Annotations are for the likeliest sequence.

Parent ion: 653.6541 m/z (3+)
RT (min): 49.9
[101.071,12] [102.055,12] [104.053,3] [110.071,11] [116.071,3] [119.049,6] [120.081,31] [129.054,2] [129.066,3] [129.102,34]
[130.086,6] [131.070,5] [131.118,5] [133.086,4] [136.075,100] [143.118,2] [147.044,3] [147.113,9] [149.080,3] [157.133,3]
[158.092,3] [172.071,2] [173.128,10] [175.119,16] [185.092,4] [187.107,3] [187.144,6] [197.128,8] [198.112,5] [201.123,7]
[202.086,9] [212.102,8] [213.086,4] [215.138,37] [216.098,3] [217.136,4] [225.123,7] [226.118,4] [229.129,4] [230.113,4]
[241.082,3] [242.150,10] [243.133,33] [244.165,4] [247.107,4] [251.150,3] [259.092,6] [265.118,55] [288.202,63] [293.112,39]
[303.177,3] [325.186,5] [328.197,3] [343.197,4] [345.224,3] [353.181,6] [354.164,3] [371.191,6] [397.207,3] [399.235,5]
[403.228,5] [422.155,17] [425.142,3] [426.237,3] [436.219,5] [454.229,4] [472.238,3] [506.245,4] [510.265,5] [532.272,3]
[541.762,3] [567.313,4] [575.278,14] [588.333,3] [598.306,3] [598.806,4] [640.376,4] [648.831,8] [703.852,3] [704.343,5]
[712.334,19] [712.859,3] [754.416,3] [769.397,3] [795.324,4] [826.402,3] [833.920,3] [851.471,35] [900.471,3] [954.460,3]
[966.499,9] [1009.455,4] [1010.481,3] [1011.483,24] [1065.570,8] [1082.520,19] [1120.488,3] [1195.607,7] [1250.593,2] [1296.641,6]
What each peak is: immonium Y 136.075, y2 288.202, a2 265.118, b2 293.112, int. TL 215.138, int. EL 243.133, y8 1011.483, y6 712.334, y9 1082.520, b3 422.155, y1 175.119, y5 575.278, immonium E 102.055, immonium Q 101.071, immonium H 110.071, int. LQ 242.150, int. TL-H2O 197.128, int. QT-H2O 212.102, y11²⁺ 648.831, int. EL-H2O 225.123, y10 1195.607, int. EE 259.092, int. TL-CO 187.144, int. ELQ 371.191, int. ELQ-H2O 353.181, y11 1296.641, y12-NH3²⁺ 704.343, y3 403.228, int. LQT-H2O 325.186, int. QT 230.113, y8²⁺ 506.245, int. LQT 343.197, y10²⁺+i 598.806, y12-H2O²⁺ 703.852, y10²⁺ 598.306, y9²⁺ 541.762, y7 954.460, int. AG 129.066, y1-NH3 158.092, int. HGDD 425.142, int. EE-H2O 241.082, int. ELQT 472.238, y14²⁺ 833.920, y13²⁺ 769.397, y12²⁺ 712.859
Rank 1: YEELQTLAGK(glut)HGDDLR (probable)
Formula: C84H131N23O31 | Precursor mass error: +1.2 ppm | Bond coverage: 13 of 15 | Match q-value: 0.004 | Protein match: Keratin, type II cytoskeletal 8 (Krt8, P11679) | Protein positions: 292-307 | Species: Mus musculus | Neutral mass: 1957.940 Da | Stretches of unproven order: Y1-E2, G12-D13

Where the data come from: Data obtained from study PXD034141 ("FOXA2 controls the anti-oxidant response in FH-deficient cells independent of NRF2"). organism=Mus musculus. Experimental condition: strain: Fh1fl/fl cell line; material: cells; genotype: wild type (Fh1 floxed); time: 48 hours culture; extract: RIME immunoprecipitation, on-bead tryptic digest. Digestion protease: trypsin. Acquisition details: instrument Q Exactive HF, fragmentation HCD.